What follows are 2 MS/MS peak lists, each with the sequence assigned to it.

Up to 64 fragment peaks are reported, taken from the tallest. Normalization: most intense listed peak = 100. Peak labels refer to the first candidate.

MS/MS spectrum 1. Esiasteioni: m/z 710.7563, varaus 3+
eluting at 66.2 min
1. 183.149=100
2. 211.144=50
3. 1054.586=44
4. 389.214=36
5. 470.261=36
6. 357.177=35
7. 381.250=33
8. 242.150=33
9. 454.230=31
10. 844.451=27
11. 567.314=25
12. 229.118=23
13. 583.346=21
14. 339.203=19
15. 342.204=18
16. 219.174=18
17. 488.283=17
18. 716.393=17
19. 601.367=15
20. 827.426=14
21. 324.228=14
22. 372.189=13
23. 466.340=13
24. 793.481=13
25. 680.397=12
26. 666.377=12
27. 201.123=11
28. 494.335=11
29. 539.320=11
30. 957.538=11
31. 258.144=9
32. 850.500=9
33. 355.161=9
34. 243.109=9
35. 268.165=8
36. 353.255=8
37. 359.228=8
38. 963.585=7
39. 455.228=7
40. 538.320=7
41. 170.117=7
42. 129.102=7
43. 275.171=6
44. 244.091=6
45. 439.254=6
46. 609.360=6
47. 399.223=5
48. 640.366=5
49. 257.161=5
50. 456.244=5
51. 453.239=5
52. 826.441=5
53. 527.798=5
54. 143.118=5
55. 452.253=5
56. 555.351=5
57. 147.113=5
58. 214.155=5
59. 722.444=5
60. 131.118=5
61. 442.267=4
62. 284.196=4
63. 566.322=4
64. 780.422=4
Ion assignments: 147.113 [y(1) +K], 275.171 [y(2) +Q], 389.214 [y(3) +N], 488.283 [y(4) +V], 601.367 [y(5) +L], 716.393 [y(6) +D], 844.451 [y(7) +Q], 957.538 [y(8) +I], 1054.586 [y(9) +P], 527.798 [y(9) 2+], 229.118 [b(2) +LD], 342.204 [b(3) +L], 470.261 [b(4) +Q], 583.346 [b(5) +I], 680.397 [b(6) +P], 793.481 [b(7) +I], 963.585 [b(9) +IG], 129.102 [y(1)-H2O], 257.161 [y(2)-H2O], 258.144 [y(2)-NH3], 372.189 [y(3)-NH3], 826.441 [y(7)-H2O], 827.426 [y(7)-NH3], 452.253 [b(4)-H2O], 453.239 [b(4)-NH3], 566.322 [b(5)-NH3], 201.123 [a(2)], 442.267 [a(4)], 555.351 [a(5)], 183.149 [internal IP-CO], 211.144 [internal IP], 214.155 [internal LQ-CO], 242.150 [internal LQ], 243.109 [internal NQ], 244.091 [internal QD], 268.165 [internal GIP], 284.196 [internal IIG], 324.228 [internal IPI], 339.203 [internal QIP], 357.177 [internal DLQ], 381.250 [internal PIIG], 454.230 [internal PIQD], 456.244 [internal QDLV], 494.335 [internal PIIGI], 567.314 [internal PIQDL], 666.377 [internal PIQDLV]
Candidate: LDLQIPIIGIPIQDLVNQK
Confidence in the match: 0.99
Modified residues: none
Monoisotopic mass: 2129.2460 Da

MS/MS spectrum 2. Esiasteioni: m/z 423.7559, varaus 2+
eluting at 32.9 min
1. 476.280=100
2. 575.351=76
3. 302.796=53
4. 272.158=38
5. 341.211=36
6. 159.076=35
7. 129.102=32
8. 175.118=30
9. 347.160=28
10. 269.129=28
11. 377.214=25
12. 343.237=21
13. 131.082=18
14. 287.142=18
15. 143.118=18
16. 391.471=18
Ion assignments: 175.118 [y(1) +R], 377.214 [y(3) +TT], 476.280 [y(4) +V], 575.351 [y(5) +V], 159.076 [b(2) +TG], 272.158 [b(3) +L], 131.082 [a(2)]
Candidate: TGLVVTTR
Confidence in the match: 0.85
Modified residues: none
Monoisotopic mass: 845.4971 Da

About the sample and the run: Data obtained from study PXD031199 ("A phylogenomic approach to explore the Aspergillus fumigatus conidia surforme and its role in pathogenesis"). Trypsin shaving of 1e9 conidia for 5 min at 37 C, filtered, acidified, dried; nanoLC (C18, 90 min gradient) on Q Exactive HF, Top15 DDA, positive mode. Proteolysis was carried out with trypsin. The spectra were recorded on Q Exactive HF.